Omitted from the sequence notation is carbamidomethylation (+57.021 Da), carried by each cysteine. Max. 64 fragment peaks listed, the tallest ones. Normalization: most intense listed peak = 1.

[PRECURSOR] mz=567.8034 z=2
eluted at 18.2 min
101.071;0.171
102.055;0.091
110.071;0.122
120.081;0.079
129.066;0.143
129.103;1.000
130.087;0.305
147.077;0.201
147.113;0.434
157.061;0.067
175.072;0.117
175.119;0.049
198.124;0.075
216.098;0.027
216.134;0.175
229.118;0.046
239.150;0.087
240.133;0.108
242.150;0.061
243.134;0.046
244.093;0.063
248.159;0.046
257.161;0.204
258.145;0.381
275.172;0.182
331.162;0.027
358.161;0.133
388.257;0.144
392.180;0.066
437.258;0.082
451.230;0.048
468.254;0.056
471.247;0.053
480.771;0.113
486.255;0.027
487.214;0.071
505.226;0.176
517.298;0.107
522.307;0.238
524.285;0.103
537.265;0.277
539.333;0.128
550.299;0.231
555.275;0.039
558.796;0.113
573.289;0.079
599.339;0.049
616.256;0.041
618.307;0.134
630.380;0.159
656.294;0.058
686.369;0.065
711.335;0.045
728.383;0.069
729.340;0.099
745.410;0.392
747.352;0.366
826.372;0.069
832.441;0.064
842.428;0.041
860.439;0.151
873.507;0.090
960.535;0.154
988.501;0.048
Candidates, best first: {"SSSKDIEIQK": "99%"}
Mods: none | Elemental formula: C47H83N13O19 | Share of listed intensity explained: 75% | Backbone bonds with an ion: 9 of 9
Ion assignments:
129.103: y1-H2O
147.113: y1
745.410: y6
258.145: y2-NH3
747.352: b7
130.087: y1-NH3
257.161: y2-H2O
147.077: a2
275.172: y2
505.226: b5
216.134: int(SK)
101.071: immonium Q
630.380: y5
960.535: y8
860.439: b8
388.257: y3
618.307: b6
358.161: int(DIE)
175.072: b2
480.771: y8²⁺
558.796: prec-H2O²⁺
517.298: y4
524.285: y9²⁺
729.340: b7-H2O
102.055: immonium E
873.507: y7
437.258: y7²⁺
198.124: int(SK-H2O)
487.214: b5-H2O
728.383: y6-NH3
157.061: b2-H2O
832.441: a8
244.093: b3-H2O
242.150: int(IQ)
471.247: int(DIEI)
988.501: b9
229.118: int(DI)
243.134: int(IE)
842.428: b8-H2O
331.162: int(SKD)
486.255: int(KDIE)

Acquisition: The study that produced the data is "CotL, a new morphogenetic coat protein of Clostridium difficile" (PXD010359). Sample species: Clostridioides difficile 630. Recorded for this sample: strain: 630; material: spores; extract: total spore proteins, urea 8 M. Protease: trypsin. Tandem mass spectra were obtained on Q Exactive HF by means of HCD fragmentation.